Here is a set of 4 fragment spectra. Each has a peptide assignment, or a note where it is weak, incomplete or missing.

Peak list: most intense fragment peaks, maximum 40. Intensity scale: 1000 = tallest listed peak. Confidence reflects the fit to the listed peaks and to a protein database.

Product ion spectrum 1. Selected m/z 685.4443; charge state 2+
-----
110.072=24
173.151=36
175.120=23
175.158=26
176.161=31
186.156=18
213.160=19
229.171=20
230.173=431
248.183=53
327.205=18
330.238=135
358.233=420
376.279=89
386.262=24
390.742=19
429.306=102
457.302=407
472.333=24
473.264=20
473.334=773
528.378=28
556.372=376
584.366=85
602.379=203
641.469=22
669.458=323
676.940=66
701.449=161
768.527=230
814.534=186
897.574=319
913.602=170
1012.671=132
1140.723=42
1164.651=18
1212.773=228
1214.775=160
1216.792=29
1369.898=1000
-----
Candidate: (+229.16)-QVVLVEPK(+229.16)
Match confidence: 0.99
Elemental formula: C58[13C]8H114N12[15N]2O16
Precursor mass error: -0.4 ppm
Bond coverage: 7 of 7
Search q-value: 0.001
Order not shown by the fragments: none
Explained peaks:
y1	376.279
y2	473.334
y3	602.379
y4	701.449
y5	814.534
y6	913.602
y7	1012.671
b1	358.233
b2	457.302
b3	556.372
b4	669.458
b5	768.527
b6	897.574
y3-H2O	584.366
a1	330.238
a2	429.306
a3	528.378
parent-NH3++	676.940
parent	1369.898
int(VL)	213.160
cleaved tag	230.173

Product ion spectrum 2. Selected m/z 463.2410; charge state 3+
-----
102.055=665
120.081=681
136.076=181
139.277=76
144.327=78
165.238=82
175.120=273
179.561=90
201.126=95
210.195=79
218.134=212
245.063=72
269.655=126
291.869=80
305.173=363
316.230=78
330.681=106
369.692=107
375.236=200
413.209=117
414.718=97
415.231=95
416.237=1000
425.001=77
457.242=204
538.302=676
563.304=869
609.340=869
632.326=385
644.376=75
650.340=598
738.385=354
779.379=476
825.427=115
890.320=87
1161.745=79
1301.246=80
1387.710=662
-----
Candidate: (+229.16)-ADFSEAYK(+72.02)R
Match confidence: 0.75
Explained peaks:
y1	175.120
y2	375.236
y3	538.302
y3++	269.655
y4	609.340
y4++	305.173
y5	738.385
y5++	369.692
y6	825.427
y6++	413.209
b2	416.237
b3	563.304
b4	650.340
b5	779.379
b4-H2O	632.326
parent-H2O+++	457.242
parent	1387.710
immonium E	102.055
immonium F	120.081
immonium Y	136.076

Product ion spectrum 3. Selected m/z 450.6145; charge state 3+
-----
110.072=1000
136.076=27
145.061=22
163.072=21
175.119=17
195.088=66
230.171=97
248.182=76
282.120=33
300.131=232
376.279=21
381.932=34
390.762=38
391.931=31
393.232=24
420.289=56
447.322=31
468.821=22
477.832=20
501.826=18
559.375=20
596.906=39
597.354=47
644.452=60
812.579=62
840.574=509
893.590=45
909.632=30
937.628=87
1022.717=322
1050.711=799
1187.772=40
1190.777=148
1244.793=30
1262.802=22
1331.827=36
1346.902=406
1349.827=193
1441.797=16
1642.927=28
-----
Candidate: (+229.16)-GK(+229.16)PVPIHGS
Match confidence: 0.99
Elemental formula: C56[13C]8H106N14[15N]2O15
Precursor mass error: -1.2 ppm
Bond coverage: 6 of 8
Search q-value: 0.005
Order not shown by the fragments: G1-K2, P3-V4
Explained peaks:
y2	163.072
y3	300.131
b2	644.452
b4	840.574
b5	937.628
b6	1050.711
b7	1187.772
b8	1244.793
y2-H2O	145.061
y3-H2O	282.120
a4	812.579
a5	909.632
a6	1022.717
parent	1349.827
int(HG)	195.088
immonium H	110.072
cleaved tag	230.171

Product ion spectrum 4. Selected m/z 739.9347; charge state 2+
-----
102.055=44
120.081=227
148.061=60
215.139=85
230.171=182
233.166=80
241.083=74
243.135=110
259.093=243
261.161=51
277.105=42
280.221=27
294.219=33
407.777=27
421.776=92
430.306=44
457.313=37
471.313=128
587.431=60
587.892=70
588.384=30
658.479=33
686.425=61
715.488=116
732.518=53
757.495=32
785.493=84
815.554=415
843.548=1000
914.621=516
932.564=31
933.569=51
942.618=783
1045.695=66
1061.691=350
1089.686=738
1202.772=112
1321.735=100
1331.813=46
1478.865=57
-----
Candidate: (+229.16)-K(+229.16)AGQVFLEE
Match confidence: 0.99
Elemental formula: C62[13C]8H113N13[15N]2O19
Precursor mass error: +0.2 ppm
Bond coverage: 7 of 8
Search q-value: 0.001
Order not shown by the fragments: A2-G3
Explained peaks:
y1	148.061
y2	277.105
b1	587.431
b3	715.488
b4	843.548
b5	942.618
b6	1089.686
b7	1202.772
b8	1331.813
y2-H2O	259.093
a4	815.554
a5	914.621
a6	1061.691
parent	1478.865
int(LE-CO)	215.139
int(FL-CO)	233.166
int(LE)	243.135
int(FL)	261.161
immonium E	102.055
immonium F	120.081
cleaved tag	230.171

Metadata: Species: Mus musculus. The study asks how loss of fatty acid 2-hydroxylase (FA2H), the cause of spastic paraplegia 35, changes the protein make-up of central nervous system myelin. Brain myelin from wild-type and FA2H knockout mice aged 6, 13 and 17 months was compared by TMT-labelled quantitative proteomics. Proteins were digested with trypsin. MS instrument: LTQ Orbitrap Velos. The software merged each recognised isotope cluster into one peak at charge 1.